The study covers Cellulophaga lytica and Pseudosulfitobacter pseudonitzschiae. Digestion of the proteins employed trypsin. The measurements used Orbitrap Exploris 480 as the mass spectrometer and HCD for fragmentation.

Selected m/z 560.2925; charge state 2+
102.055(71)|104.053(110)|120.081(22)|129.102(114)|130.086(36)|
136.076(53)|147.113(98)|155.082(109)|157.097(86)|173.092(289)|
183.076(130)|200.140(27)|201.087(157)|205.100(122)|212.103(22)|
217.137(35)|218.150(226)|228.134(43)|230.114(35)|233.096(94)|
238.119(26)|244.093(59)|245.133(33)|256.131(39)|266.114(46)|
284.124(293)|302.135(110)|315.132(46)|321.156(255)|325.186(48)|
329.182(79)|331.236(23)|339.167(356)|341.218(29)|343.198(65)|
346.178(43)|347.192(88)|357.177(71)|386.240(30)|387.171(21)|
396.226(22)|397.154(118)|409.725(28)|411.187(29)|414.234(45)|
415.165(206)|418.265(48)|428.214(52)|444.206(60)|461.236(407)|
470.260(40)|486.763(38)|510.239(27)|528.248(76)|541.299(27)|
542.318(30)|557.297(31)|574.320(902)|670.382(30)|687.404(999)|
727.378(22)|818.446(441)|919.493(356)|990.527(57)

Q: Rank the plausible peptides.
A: EATMLLNEAK
Probability correct: 0.99

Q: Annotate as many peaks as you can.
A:
mz,ion
102.055,a1
104.053,imm. M
129.102,y1-H2O
130.086,y1-NH3
147.113,y1
173.092,a2
183.076,b2-H2O
200.140,y2-H2O
201.087,b2
205.100,int. TM-CO
217.137,int. ML-CO
218.150,y2
228.134,int. LN
233.096,int. TM
244.093,int. NE
245.133,int. ML
284.124,b3-H2O
302.135,b3
315.132,int. NEA
329.182,y3-H2O
339.167,int. LNE-H2O
341.218,int. LLN
346.178,int. TML
347.192,y3
357.177,int. LNE
409.725,y7++
415.165,b4-H2O
428.214,int. LNEA
444.206,y4-NH3
461.236,y4
470.260,int. LLNE
486.763,y9-H2O++
528.248,b5-H2O
557.297,y5-NH3
574.320,y5
670.382,y6-NH3
687.404,y6
818.446,y7
919.493,y8
990.527,y9

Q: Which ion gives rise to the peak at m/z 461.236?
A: That peak, m/z 461.236, is y4: the last 4 residues (NEAK), charge 1+.

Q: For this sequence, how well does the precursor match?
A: From the calculated m/z, 560.2894, an error of +5.6 ppm follows.